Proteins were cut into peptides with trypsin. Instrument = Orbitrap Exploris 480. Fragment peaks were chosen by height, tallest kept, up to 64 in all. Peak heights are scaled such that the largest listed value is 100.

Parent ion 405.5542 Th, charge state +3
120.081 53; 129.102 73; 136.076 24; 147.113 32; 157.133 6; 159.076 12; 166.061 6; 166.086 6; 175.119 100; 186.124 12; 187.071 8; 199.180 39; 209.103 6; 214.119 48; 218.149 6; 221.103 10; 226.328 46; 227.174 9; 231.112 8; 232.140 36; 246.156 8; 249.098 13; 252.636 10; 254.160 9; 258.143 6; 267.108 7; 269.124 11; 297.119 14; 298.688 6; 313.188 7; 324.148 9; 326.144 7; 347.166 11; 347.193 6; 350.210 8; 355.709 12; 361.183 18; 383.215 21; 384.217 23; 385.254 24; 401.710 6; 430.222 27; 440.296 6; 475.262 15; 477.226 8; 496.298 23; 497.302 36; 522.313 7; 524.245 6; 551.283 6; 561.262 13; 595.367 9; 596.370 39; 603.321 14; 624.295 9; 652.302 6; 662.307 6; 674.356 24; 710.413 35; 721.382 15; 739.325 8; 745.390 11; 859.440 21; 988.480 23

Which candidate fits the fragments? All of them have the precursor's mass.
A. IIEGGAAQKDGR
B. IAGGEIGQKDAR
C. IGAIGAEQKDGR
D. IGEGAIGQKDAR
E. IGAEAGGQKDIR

Answer: A, IIEGGAAQKDGR.

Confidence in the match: secure, 99%
Fragment matches: 175.119 y1; 232.140 y2; 347.166 y3; 475.262 y4; 603.321 y5; 674.356 y6; 745.390 y7; 401.710 y8^2+; 859.440 y9; 430.222 y9^2+; 988.480 y10; 551.283 y11^2+; 227.174 b2; 199.180 a2
Looks chimeric with: VNVIHAR [z=2] - 214.119 b2; 246.156 y2; 313.188 b3; 383.215 y3; 496.298 y4; 595.367 y5